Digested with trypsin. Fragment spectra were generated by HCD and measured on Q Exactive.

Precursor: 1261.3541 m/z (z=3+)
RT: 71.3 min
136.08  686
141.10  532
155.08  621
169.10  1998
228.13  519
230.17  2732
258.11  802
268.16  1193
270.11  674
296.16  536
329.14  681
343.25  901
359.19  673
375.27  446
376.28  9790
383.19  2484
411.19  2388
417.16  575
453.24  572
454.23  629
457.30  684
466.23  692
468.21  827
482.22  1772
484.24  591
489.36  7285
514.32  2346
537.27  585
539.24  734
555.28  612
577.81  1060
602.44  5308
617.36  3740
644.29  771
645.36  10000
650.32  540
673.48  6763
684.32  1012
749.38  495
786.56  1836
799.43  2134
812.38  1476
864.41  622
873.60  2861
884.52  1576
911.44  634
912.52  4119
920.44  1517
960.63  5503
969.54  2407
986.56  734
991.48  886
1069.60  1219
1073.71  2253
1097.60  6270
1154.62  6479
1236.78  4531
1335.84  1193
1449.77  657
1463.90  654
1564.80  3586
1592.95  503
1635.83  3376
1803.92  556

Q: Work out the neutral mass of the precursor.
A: First m/z − 1.00728, then × 3: 3781.040 Da.

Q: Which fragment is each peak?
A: 376.28 -> y1 | 489.36 -> y2 | 602.44 -> y3 | 673.48 -> y4 | 786.56 -> y5 | 873.60 -> y6 | 960.63 -> y7 | 1073.71 -> y8 | 1236.78 -> y9 | 1335.84 -> y10 | 1463.90 -> y11 | 1592.95 -> y12 | 343.25 -> b1 | 457.30 -> b3 | 514.32 -> b4 | 645.36 -> b5 | 799.43 -> b7 | 912.52 -> b8 | 969.54 -> b9 | 1097.60 -> b10 | 1154.62 -> b11 | 1449.77 -> b14 | 1564.80 -> b15 | 1635.83 -> b16 | 1803.92 -> b18 | 617.36 -> a5 | 884.52 -> a8 | 1069.60 -> a10 | 141.10 -> internal AP-CO | 155.08 -> internal PG | 169.10 -> internal AP | 228.13 -> internal QV | 258.11 -> internal EQ | 268.16 -> internal PGL | 296.16 -> internal PPT | 329.14 -> internal AEQ | 359.19 -> internal SSLA | 383.19 -> internal PAVD | 411.19 -> internal PPTD | 417.16 -> internal DTAE | 453.24 -> internal PGLGQ | 482.22 -> internal PPTDA | 484.24 -> internal PAVDT | 555.28 -> internal PAVDTA | 136.08 -> imm(Y) | 230.17 -> intact tag

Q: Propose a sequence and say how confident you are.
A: (tmt)-LGGGMPGLGQGPPTDAPAVDTAEQVYISSLALLK(tmt)
Confidence: 99%

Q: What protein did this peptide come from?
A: 26S proteasome non-ATPase regulatory subunit 14 (PSMD14, O00487), residues 7 to 40.

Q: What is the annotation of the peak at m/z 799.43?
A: The ion at m/z 799.43 is b7, corresponding to the first 7 residues (LGGGMPG), charge 1+.

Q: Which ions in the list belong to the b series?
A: b1, b3, b4, b5, b7, b8, b9, b10, b11, b14, b15, b16 and b18.

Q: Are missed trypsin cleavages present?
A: None present.